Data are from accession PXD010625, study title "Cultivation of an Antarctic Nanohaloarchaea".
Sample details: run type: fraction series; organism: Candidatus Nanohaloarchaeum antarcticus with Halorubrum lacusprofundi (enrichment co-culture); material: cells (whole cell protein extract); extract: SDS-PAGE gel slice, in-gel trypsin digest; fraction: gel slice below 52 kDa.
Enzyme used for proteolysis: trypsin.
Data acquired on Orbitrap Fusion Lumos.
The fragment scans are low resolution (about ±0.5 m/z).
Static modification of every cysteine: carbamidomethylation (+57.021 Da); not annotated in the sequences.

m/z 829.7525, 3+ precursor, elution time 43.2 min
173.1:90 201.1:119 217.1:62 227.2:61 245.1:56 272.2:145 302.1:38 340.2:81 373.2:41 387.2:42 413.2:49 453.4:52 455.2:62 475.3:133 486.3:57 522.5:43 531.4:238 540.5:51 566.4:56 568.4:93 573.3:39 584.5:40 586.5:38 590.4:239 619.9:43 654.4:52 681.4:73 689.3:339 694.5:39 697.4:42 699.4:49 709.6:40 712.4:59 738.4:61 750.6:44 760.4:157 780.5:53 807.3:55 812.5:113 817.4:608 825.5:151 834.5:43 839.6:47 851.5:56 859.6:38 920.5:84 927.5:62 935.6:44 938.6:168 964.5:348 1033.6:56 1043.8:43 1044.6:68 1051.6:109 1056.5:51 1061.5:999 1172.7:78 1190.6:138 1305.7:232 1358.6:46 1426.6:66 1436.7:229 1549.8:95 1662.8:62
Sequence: SLAVDPELLLMDEPFGAVDAQTR
P(correct): 99%
PTMs: none
Elemental formula: C109H175N27O37S
Calculated mass: 2486.2363 Da
Mass error: -0.2 ppm
Bond coverage: 16 of 22
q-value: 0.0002
Neutral mass: 2486.236 Da
Annotation:
m/z 475.3: y4
m/z 590.4: y5
m/z 689.3: y6
m/z 760.4: y7
m/z 817.4: y8
m/z 964.5: y9
m/z 1061.5: y10
m/z 531.4: y10++
m/z 1190.6: y11
m/z 1305.7: y12
m/z 1436.7: y13
m/z 1549.8: y14
m/z 1662.8: y15
m/z 201.1: b2
m/z 272.2: b3
m/z 486.3: b5
m/z 712.4: b7
m/z 825.5: b8
m/z 938.6: b9
m/z 1051.6: b10
m/z 1426.6: b13
m/z 387.2: y3-NH3
m/z 573.3: y5-NH3
m/z 1044.6: y10-NH3
m/z 1172.7: y11-H2O
m/z 920.5: b9-H2O
m/z 173.1: a2